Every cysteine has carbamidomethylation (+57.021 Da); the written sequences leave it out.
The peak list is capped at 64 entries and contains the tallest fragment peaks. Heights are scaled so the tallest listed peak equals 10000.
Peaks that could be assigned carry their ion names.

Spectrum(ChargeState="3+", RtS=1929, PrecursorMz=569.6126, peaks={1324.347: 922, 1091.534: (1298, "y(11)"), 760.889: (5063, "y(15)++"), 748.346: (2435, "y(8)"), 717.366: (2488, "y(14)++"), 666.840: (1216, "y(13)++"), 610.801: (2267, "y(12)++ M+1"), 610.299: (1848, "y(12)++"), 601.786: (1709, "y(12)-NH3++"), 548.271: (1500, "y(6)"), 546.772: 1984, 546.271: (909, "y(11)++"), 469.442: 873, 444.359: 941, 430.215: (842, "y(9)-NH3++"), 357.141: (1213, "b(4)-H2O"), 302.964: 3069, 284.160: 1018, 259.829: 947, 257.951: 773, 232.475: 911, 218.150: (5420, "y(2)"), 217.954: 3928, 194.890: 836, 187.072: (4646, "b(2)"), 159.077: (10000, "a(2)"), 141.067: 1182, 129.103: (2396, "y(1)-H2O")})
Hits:
  DASTLQSQKAEGTGDAK 0.99
Modifications: none
Molecular formula: C68H115N21O30
Mass error: +2.4 ppm
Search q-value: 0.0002
Stretches of unproven order: D1-A2, S7-K9, A10-E11, G12-D15, A16-K17

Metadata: Organism(s): Homo sapiens. Digestion of the proteins employed trypsin. MS/MS on Q Exactive HF, fragmentation by HCD.